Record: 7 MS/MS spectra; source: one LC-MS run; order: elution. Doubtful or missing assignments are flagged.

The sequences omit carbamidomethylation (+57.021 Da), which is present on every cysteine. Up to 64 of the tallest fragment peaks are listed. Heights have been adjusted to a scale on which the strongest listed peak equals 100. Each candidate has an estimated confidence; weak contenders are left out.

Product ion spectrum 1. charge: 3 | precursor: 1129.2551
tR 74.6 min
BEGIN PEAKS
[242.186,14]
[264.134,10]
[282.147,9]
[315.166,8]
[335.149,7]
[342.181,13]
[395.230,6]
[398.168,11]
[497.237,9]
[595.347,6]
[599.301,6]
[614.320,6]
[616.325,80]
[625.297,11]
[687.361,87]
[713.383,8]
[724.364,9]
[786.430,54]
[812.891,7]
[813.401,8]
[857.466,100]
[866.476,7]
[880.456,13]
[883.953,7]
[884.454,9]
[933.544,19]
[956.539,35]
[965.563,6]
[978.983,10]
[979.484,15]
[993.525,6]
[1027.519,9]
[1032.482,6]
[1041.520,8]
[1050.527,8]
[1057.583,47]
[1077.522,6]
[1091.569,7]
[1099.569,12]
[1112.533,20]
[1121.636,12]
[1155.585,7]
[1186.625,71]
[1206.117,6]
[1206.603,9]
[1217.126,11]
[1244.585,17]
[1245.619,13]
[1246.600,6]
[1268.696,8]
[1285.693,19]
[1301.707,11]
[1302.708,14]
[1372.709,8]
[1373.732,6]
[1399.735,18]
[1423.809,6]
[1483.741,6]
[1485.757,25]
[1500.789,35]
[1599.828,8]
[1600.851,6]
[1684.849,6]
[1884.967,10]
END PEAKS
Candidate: LKPPFPADVGVFGCPTTVTNVETVAVAPAICR via the M+2 peak
Confidence in the match: high
Bonds covered: 16 of 31
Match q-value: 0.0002
Order taken from the database: L1-K2, P3-D8, V9-V11, G13-C14, P15-V18, P28-I30, C31-R32
Explained peaks:
BEGIN PEAKS
[242.186,14] "b2"
[264.134,10] "none"
[282.147,9] "none"
[315.166,8] "internal VTN"
[335.149,7] "y2"
[342.181,13] "internal PPF"
[395.230,6] "none"
[398.168,11] "none"
[497.237,9] "none"
[595.347,6] "none"
[599.301,6] "y5-NH3"
[614.320,6] "none"
[616.325,80] "y5"
[625.297,11] "internal PPFPAD"
[687.361,87] "y6"
[713.383,8] "none"
[724.364,9] "none"
[786.430,54] "y7"
[812.891,7] "none"
[813.401,8] "none"
[857.466,100] "y8"
[866.476,7] "b8"
[880.456,13] "none"
[883.953,7] "b17-H2O++"
[884.454,9] "b17-H2O++ isotope"
[933.544,19] "none"
[956.539,35] "y9"
[965.563,6] "none"
[978.983,10] "none"
[979.484,15] "none"
[993.525,6] "none"
[1027.519,9] "none"
[1032.482,6] "none"
[1041.520,8] "b20-NH3++"
[1050.527,8] "none"
[1057.583,47] "y10"
[1077.522,6] "none"
[1091.569,7] "none"
[1099.569,12] "b21++"
[1112.533,20] "none"
[1121.636,12] "b11"
[1155.585,7] "b22-NH3++"
[1186.625,71] "y11"
[1206.117,6] "none"
[1206.603,9] "none"
[1217.126,11] "none"
[1244.585,17] "none"
[1245.619,13] "none"
[1246.600,6] "none"
[1268.696,8] "b12"
[1285.693,19] "y12"
[1301.707,11] "none"
[1302.708,14] "none"
[1372.709,8] "none"
[1373.732,6] "none"
[1399.735,18] "y13"
[1423.809,6] "none"
[1483.741,6] "none"
[1485.757,25] "b14"
[1500.789,35] "y14"
[1599.828,8] "none"
[1600.851,6] "none"
[1684.849,6] "none"
[1884.967,10] "none"
END PEAKS

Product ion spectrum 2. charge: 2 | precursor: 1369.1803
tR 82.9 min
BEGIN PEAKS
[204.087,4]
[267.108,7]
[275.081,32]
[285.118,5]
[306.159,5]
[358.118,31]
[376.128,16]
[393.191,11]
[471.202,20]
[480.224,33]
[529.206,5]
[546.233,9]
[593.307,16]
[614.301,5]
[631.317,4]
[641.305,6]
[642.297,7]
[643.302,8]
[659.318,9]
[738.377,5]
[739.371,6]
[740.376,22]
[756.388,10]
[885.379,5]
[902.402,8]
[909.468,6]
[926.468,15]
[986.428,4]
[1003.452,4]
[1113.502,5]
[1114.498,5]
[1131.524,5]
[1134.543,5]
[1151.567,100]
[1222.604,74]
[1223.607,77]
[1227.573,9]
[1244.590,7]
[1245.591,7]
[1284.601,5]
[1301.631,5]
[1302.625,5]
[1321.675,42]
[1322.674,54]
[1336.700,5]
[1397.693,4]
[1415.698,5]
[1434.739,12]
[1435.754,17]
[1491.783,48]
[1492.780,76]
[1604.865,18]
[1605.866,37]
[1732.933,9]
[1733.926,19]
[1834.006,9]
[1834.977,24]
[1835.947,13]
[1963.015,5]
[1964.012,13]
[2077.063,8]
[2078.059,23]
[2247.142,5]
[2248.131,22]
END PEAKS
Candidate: NCTIGLNETQ(+0.98)LGIVAPQWFISSMR via the M+1 peak
Confidence in the match: low
Competing matches: NCTIGLNETQLGIVAPQWFISSMR via the M+2 peak (very low)
The 1 Da shift has two readings: isotope or deamidation.
Explained peaks (top candidate):
BEGIN PEAKS
[204.087,4] "none"
[267.108,7] "none"
[275.081,32] "b2"
[285.118,5] "none"
[306.159,5] "y2"
[358.118,31] "b3-H2O"
[376.128,16] "b3"
[393.191,11] "y3"
[471.202,20] "b4-H2O"
[480.224,33] "y4"
[529.206,5] "b5-NH3"
[546.233,9] "b5"
[593.307,16] "y5"
[614.301,5] "none"
[631.317,4] "none"
[641.305,6] "b6-H2O"
[642.297,7] "b6-NH3"
[643.302,8] "b6-NH3 isotope"
[659.318,9] "b6"
[738.377,5] "none"
[739.371,6] "none"
[740.376,22] "y6"
[756.388,10] "none"
[885.379,5] "b8-NH3"
[902.402,8] "b8"
[909.468,6] "y16-NH3++"
[926.468,15] "y7"
[986.428,4] "b9-NH3"
[1003.452,4] "b9"
[1113.502,5] "none"
[1114.498,5] "b10-H2O"
[1131.524,5] "none"
[1134.543,5] "y9-NH3"
[1151.567,100] "y9"
[1222.604,74] "y10"
[1223.607,77] "y10 isotope"
[1227.573,9] "b11-H2O"
[1244.590,7] "none"
[1245.591,7] "b11"
[1284.601,5] "b12-H2O"
[1301.631,5] "none"
[1302.625,5] "none"
[1321.675,42] "y11"
[1322.674,54] "y11 isotope"
[1336.700,5] "none"
[1397.693,4] "b13-H2O"
[1415.698,5] "b13"
[1434.739,12] "y12"
[1435.754,17] "y12 isotope"
[1491.783,48] "y13"
[1492.780,76] "y13 isotope"
[1604.865,18] "y14"
[1605.866,37] "y14 isotope"
[1732.933,9] "none"
[1733.926,19] "y15"
[1834.006,9] "none"
[1834.977,24] "y16"
[1835.947,13] "none"
[1963.015,5] "none"
[1964.012,13] "y17"
[2077.063,8] "none"
[2078.059,23] "y18"
[2247.142,5] "none"
[2248.131,22] "y20"
END PEAKS

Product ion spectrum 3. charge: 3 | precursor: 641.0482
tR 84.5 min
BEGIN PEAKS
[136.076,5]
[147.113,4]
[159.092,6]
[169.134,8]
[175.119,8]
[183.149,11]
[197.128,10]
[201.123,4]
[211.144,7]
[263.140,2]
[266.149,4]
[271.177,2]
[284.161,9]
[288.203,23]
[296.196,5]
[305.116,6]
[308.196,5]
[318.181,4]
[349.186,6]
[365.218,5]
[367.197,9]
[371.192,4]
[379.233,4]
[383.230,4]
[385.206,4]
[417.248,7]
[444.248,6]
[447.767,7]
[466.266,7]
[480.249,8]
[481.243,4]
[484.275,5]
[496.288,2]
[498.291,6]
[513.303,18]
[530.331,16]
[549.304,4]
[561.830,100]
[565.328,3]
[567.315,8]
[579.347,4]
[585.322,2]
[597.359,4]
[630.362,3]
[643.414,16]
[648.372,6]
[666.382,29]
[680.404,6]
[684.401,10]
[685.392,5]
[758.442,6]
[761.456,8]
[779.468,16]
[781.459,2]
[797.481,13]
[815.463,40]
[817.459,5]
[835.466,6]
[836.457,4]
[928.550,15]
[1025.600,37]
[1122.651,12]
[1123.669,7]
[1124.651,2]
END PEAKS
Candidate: VPVSTISIPPLGDILELR via the M+2 peak
Confidence in the match: high
Bonds covered: 16 of 17
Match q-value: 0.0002
Order taken from the database: V1-P2
Explained peaks:
BEGIN PEAKS
[136.076,5] "none"
[147.113,4] "none"
[159.092,6] "none"
[169.134,8] "a2"
[175.119,8] "y1"
[183.149,11] "internal IP-CO"
[197.128,10] "b2"
[201.123,4] "internal IS"
[211.144,7] "internal IP"
[263.140,2] "none"
[266.149,4] "internal PVS-H2O"
[271.177,2] "y2-NH3"
[284.161,9] "internal PVS"
[288.203,23] "y2"
[296.196,5] "b3"
[305.116,6] "none"
[308.196,5] "internal IPP"
[318.181,4] "none"
[349.186,6] "none"
[365.218,5] "b4-H2O"
[367.197,9] "none"
[371.192,4] "none"
[379.233,4] "none"
[383.230,4] "b4"
[385.206,4] "internal PVST"
[417.248,7] "y3"
[444.248,6] "none"
[447.767,7] "none"
[466.266,7] "b5-H2O"
[480.249,8] "internal PPLGD"
[481.243,4] "none"
[484.275,5] "b5"
[496.288,2] "none"
[498.291,6] "internal PVSTI"
[513.303,18] "y9++"
[530.331,16] "y4"
[549.304,4] "none"
[561.830,100] "y10++"
[565.328,3] "none"
[567.315,8] "none"
[579.347,4] "b6-H2O"
[585.322,2] "internal PVSTIS"
[597.359,4] "b6"
[630.362,3] "none"
[643.414,16] "y5"
[648.372,6] "none"
[666.382,29] "b7-H2O"
[680.404,6] "none"
[684.401,10] "b7"
[685.392,5] "none"
[758.442,6] "y6"
[761.456,8] "none"
[779.468,16] "b8-H2O"
[781.459,2] "none"
[797.481,13] "b8"
[815.463,40] "y7"
[817.459,5] "none"
[835.466,6] "none"
[836.457,4] "none"
[928.550,15] "y8"
[1025.600,37] "y9"
[1122.651,12] "y10"
[1123.669,7] "none"
[1124.651,2] "none"
END PEAKS

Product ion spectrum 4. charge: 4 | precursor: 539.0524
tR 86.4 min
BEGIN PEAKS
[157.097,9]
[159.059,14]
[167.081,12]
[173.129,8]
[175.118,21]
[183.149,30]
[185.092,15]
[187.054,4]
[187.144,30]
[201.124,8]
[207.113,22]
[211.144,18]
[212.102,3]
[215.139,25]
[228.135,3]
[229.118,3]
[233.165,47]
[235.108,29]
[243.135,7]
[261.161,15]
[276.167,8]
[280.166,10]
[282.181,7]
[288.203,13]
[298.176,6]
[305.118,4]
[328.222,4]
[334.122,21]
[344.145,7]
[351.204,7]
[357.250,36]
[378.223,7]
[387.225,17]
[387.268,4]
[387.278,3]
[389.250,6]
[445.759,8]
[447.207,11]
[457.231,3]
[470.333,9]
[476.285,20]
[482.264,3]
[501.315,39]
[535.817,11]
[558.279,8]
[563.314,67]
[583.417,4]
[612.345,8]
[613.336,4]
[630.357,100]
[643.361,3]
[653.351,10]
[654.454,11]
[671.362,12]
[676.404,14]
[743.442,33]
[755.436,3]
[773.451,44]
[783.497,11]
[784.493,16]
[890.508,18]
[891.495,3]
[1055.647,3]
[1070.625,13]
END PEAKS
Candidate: TLLDDLLNPSPSLPLSSITR via the M+1 peak
Confidence in the match: high
Bonds covered: 12 of 19
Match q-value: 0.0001
Order taken from the database: T1-L2, L7-S10, P11-L13
Explained peaks:
BEGIN PEAKS
[157.097,9] "none"
[159.059,14] "none"
[167.081,12] "none"
[173.129,8] "none"
[175.118,21] "y1"
[183.149,30] "none"
[185.092,15] "none"
[187.054,4] "none"
[187.144,30] "a2"
[201.124,8] "none"
[207.113,22] "none"
[211.144,18] "none"
[212.102,3] "none"
[215.139,25] "b2"
[228.135,3] "none"
[229.118,3] "none"
[233.165,47] "none"
[235.108,29] "none"
[243.135,7] "none"
[261.161,15] "none"
[276.167,8] "y2"
[280.166,10] "internal PSL-H2O"
[282.181,7] "none"
[288.203,13] "none"
[298.176,6] "internal PSL"
[305.118,4] "none"
[328.222,4] "b3"
[334.122,21] "none"
[344.145,7] "internal LDD"
[351.204,7] "none"
[357.250,36] "none"
[378.223,7] "y7-H2O++"
[387.225,17] "y7++"
[387.268,4] "none"
[387.278,3] "none"
[389.250,6] "y3"
[445.759,8] "none"
[447.207,11] "none"
[457.231,3] "internal LLDD"
[470.333,9] "none"
[476.285,20] "y4"
[482.264,3] "internal PSPSL"
[501.315,39] "none"
[535.817,11] "y10++"
[558.279,8] "b5"
[563.314,67] "y5"
[583.417,4] "none"
[612.345,8] "none"
[613.336,4] "none"
[630.357,100] "none"
[643.361,3] "a6"
[653.351,10] "b6-H2O"
[654.454,11] "none"
[671.362,12] "b6"
[676.404,14] "y6"
[743.442,33] "none"
[755.436,3] "y7-H2O"
[773.451,44] "y7"
[783.497,11] "none"
[784.493,16] "none"
[890.508,18] "none"
[891.495,3] "none"
[1055.647,3] "none"
[1070.625,13] "y10"
END PEAKS

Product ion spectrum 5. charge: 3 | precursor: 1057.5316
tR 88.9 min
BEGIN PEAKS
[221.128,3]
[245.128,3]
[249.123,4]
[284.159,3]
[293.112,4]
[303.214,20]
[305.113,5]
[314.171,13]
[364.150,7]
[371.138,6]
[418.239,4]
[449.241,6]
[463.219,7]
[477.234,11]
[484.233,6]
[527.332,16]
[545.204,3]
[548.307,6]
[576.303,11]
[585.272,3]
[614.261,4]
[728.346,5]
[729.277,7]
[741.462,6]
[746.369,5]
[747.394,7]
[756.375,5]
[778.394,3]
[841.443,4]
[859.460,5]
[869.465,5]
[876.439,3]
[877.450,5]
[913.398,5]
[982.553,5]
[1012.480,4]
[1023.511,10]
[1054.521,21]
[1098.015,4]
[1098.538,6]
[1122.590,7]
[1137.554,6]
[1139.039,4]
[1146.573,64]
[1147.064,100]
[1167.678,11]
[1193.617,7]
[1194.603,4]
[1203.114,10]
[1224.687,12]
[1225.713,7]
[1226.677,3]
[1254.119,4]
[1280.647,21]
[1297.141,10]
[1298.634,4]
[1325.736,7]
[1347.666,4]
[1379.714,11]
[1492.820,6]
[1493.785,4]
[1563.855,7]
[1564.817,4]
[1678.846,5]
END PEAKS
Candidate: LAEYVSTLPSPSNMDALVSAVFESLEDKR via the M+2 peak
Confidence in the match: high
Bonds covered: 19 of 28
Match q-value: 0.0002
Order taken from the database: L1-E3, S6-T7, P11-M14, S24-E26, K28-R29
Explained peaks:
BEGIN PEAKS
[221.128,3] "none"
[245.128,3] "none"
[249.123,4] "none"
[284.159,3] "none"
[293.112,4] "internal EY"
[303.214,20] "y2"
[305.113,5] "none"
[314.171,13] "b3"
[364.150,7] "internal AEY"
[371.138,6] "none"
[418.239,4] "y3"
[449.241,6] "a4"
[463.219,7] "internal AEYV"
[477.234,11] "b4"
[484.233,6] "none"
[527.332,16] "none"
[545.204,3] "internal PSNMD"
[548.307,6] "a5"
[576.303,11] "b5"
[585.272,3] "none"
[614.261,4] "internal PSPSNM"
[728.346,5] "none"
[729.277,7] "none"
[741.462,6] "none"
[746.369,5] "b7-H2O"
[747.394,7] "y6"
[756.375,5] "none"
[778.394,3] "none"
[841.443,4] "none"
[859.460,5] "b8-H2O"
[869.465,5] "none"
[876.439,3] "y7"
[877.450,5] "b8"
[913.398,5] "none"
[982.553,5] "none"
[1012.480,4] "none"
[1023.511,10] "y8"
[1054.521,21] "y19++"
[1098.015,4] "y20++"
[1098.538,6] "none"
[1122.590,7] "y9"
[1137.554,6] "y21-H2O++"
[1139.039,4] "none"
[1146.573,64] "y21++"
[1147.064,100] "none"
[1167.678,11] "none"
[1193.617,7] "y10"
[1194.603,4] "y22-NH3++"
[1203.114,10] "y22++"
[1224.687,12] "none"
[1225.713,7] "none"
[1226.677,3] "none"
[1254.119,4] "none"
[1280.647,21] "y11"
[1297.141,10] "y24++"
[1298.634,4] "none"
[1325.736,7] "none"
[1347.666,4] "none"
[1379.714,11] "y12"
[1492.820,6] "y13"
[1493.785,4] "none"
[1563.855,7] "y14"
[1564.817,4] "none"
[1678.846,5] "y15"
END PEAKS

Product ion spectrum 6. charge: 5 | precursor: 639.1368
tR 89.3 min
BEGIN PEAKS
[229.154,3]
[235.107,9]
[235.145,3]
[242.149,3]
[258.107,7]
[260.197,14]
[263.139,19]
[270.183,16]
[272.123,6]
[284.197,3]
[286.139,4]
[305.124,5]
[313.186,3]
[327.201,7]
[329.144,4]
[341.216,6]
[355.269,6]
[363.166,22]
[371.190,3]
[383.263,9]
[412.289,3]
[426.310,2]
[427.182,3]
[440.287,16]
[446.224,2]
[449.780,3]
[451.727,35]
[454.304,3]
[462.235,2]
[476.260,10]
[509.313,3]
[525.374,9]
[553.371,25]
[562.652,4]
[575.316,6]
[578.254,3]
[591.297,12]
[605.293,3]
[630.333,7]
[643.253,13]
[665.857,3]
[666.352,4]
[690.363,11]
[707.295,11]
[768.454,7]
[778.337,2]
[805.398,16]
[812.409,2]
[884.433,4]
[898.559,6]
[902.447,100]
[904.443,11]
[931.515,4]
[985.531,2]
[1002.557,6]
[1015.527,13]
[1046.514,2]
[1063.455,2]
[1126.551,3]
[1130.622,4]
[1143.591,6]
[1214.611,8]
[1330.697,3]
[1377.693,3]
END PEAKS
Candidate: VGIIGISQYAQEALGDVVYAQLPDVDTDLK via the M+1 peak
Confidence in the match: high
Bonds covered: 18 of 29
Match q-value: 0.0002
Order taken from the database: V1-I3, S7-Q8, E12-A13, L14-V18, D26-D28, L29-K30
Explained peaks:
BEGIN PEAKS
[229.154,3] "none"
[235.107,9] "internal YA"
[235.145,3] "internal VY-CO"
[242.149,3] "internal QL"
[258.107,7] "internal QE"
[260.197,14] "y2"
[263.139,19] "internal VY"
[270.183,16] "b3"
[272.123,6] "internal GDV"
[284.197,3] "internal GII"
[286.139,4] "internal LGD"
[305.124,5] "none"
[313.186,3] "internal AQL"
[327.201,7] "none"
[329.144,4] "internal AQE"
[341.216,6] "internal GIIG"
[355.269,6] "a4"
[363.166,22] "internal QYA"
[371.190,3] "internal EALG"
[383.263,9] "b4"
[412.289,3] "a5"
[426.310,2] "none"
[427.182,3] "internal PDVD"
[440.287,16] "b5"
[446.224,2] "none"
[449.780,3] "none"
[451.727,35] "y8++"
[454.304,3] "none"
[462.235,2] "internal VYAQ"
[476.260,10] "none"
[509.313,3] "none"
[525.374,9] "a6"
[553.371,25] "b6"
[562.652,4] "none"
[575.316,6] "none"
[578.254,3] "none"
[591.297,12] "y5"
[605.293,3] "none"
[630.333,7] "none"
[643.253,13] "internal PDVDTD"
[665.857,3] "none"
[666.352,4] "none"
[690.363,11] "y6"
[707.295,11] "none"
[768.454,7] "b8"
[778.337,2] "none"
[805.398,16] "y7"
[812.409,2] "none"
[884.433,4] "y8-H2O"
[898.559,6] "none"
[902.447,100] "y8"
[904.443,11] "none"
[931.515,4] "b9"
[985.531,2] "b10-NH3"
[1002.557,6] "b10"
[1015.527,13] "y9"
[1046.514,2] "none"
[1063.455,2] "none"
[1126.551,3] "y10-NH3"
[1130.622,4] "b11"
[1143.591,6] "y10"
[1214.611,8] "y11"
[1330.697,3] "b13"
[1377.693,3] "y12"
END PEAKS

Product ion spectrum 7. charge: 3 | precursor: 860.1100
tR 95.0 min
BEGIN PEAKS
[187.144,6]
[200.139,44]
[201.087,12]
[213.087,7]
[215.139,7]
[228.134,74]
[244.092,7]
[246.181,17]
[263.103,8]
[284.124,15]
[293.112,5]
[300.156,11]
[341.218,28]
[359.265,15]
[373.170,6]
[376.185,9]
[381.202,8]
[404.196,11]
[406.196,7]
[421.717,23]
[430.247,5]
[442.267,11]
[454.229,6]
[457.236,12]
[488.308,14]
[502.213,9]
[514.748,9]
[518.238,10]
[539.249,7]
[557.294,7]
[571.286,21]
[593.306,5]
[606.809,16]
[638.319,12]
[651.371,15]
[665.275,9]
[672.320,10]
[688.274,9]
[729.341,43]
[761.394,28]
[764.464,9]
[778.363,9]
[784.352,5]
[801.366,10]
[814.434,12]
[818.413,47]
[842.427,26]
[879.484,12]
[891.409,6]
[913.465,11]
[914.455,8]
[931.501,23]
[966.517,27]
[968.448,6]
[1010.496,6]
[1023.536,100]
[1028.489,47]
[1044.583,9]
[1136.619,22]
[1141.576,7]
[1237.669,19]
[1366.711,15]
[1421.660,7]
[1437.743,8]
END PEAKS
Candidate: N(+0.98)FLYVSQDPIDQLLLGPAYGTPR
Confidence in the match: high
Mass error: -1.3 ppm
Bonds covered: 12 of 22
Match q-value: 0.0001
Order taken from the database: N1-F2, S6-D8, P9-Q12, P17-A18, G20-R23
Explained peaks:
BEGIN PEAKS
[187.144,6] "none"
[200.139,44] "none"
[201.087,12] "none"
[213.087,7] "none"
[215.139,7] "none"
[228.134,74] "none"
[244.092,7] "none"
[246.181,17] "none"
[263.103,8] "b2"
[284.124,15] "none"
[293.112,5] "none"
[300.156,11] "none"
[341.218,28] "none"
[359.265,15] "none"
[373.170,6] "none"
[376.185,9] "b3"
[381.202,8] "y7++"
[404.196,11] "none"
[406.196,7] "none"
[421.717,23] "none"
[430.247,5] "y4"
[442.267,11] "none"
[454.229,6] "none"
[457.236,12] "none"
[488.308,14] "none"
[502.213,9] "none"
[514.748,9] "none"
[518.238,10] "none"
[539.249,7] "b4"
[557.294,7] "none"
[571.286,21] "none"
[593.306,5] "y5"
[606.809,16] "none"
[638.319,12] "b5"
[651.371,15] "none"
[665.275,9] "none"
[672.320,10] "none"
[688.274,9] "none"
[729.341,43] "none"
[761.394,28] "y7"
[764.464,9] "none"
[778.363,9] "none"
[784.352,5] "none"
[801.366,10] "none"
[814.434,12] "none"
[818.413,47] "y8"
[842.427,26] "none"
[879.484,12] "none"
[891.409,6] "none"
[913.465,11] "none"
[914.455,8] "none"
[931.501,23] "y9"
[966.517,27] "none"
[968.448,6] "b8"
[1010.496,6] "none"
[1023.536,100] "none"
[1028.489,47] "none"
[1044.583,9] "y10"
[1136.619,22] "none"
[1141.576,7] "none"
[1237.669,19] "none"
[1366.711,15] "none"
[1421.660,7] "b12"
[1437.743,8] "none"
END PEAKS

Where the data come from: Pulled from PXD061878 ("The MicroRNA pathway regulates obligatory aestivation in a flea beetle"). Source organism: Psylliodes chrysocephalus. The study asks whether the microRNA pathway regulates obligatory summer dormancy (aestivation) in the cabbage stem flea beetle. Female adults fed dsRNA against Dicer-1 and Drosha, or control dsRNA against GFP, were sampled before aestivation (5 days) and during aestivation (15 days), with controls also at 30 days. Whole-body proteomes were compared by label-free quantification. Proteolysis: trypsin. MS2 spectra: HCD, acquired on Q Exactive.